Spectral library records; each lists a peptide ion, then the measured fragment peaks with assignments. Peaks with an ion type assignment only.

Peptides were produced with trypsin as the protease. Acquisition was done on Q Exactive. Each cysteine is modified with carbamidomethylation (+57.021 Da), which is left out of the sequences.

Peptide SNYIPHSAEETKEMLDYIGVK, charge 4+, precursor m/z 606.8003
110.072;34 "immonium H"
129.103;80 "y1-H2O"
130.087;27 "y1-NH3"
136.076;100 "immonium Y"
147.113;33 "y1"
174.087;9 "a2"
185.056;23 "b2-NH3"
202.082;47 "b2"
207.125;10 "internal-PH-CO"
225.098;8 "internal-HS"
235.120;75 "internal-PH"
303.203;34 "y3"
365.147;8 "b3"
416.286;11 "y4"
522.229;9 "internal-PHSAE"
579.349;16 "y5"
651.273;12 "internal-PHSAEE"
694.377;16 "y6"
807.466;14 "y7"
938.505;20 "y8"
1049.526;8 "y9-H2O"
1067.547;28 "y9"
1712.833;23 "y15"
1849.880;19 "y16"
1946.940;29 "y17"
ID confidence: 99%

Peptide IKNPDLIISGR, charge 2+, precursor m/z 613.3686
86.095;8 "immonium L/I"
175.119;3 "y1"
212.103;2 "internal-NP"
213.087;2 "internal-PD"
225.160;1 "b2-NH3"
242.187;11 "b2"
243.146;2 "internal-KN"
258.145;1 "internal-ISG"
319.173;4 "y3"
326.172;4 "internal-PDL"
338.218;1 "b3-H2O"
339.203;2 "b3-NH3"
356.229;15 "b3"
432.257;9 "y4"
439.256;3 "internal-PDLI"
440.215;2 "internal-NPDL"
545.341;9 "y5"
658.426;29 "y6"
756.429;1 "y7-NH3"
773.452;9 "y7"
853.484;2 "y8-NH3"
870.505;100 "y8"
966.537;2 "y9-H2O"
967.523;8 "y9-NH3"
984.548;58 "y9"
1112.645;5 "y10"
ID confidence: 99%

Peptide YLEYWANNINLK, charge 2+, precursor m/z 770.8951
129.102;4 "y1-H2O"
130.086;3 "y1-NH3"
136.076;100 "immonium Y"
147.113;6 "y1"
159.092;20 "immonium W"
186.087;3 "internal-AN"
200.140;6 "internal-NI-CO"
228.135;7 "internal-NI"
229.094;4 "internal-NN"
243.133;8 "internal-LE"
249.160;76 "a2"
260.197;3 "y2"
265.119;7 "internal-EY-CO"
277.155;37 "b2"
293.112;2 "internal-EY"
300.130;7 "internal-ANN"
322.154;3 "internal-YW-CO"
342.177;2 "internal-NNI"
350.150;3 "internal-YW"
357.215;4 "y3-NH3"
374.241;13 "y3"
406.199;14 "b3"
413.215;5 "internal-ANNI"
487.325;4 "y4"
601.370;3 "y5"
715.411;10 "y6"
786.452;14 "y7"
972.517;11 "y8"
1135.584;6 "y9"
ID confidence: 99%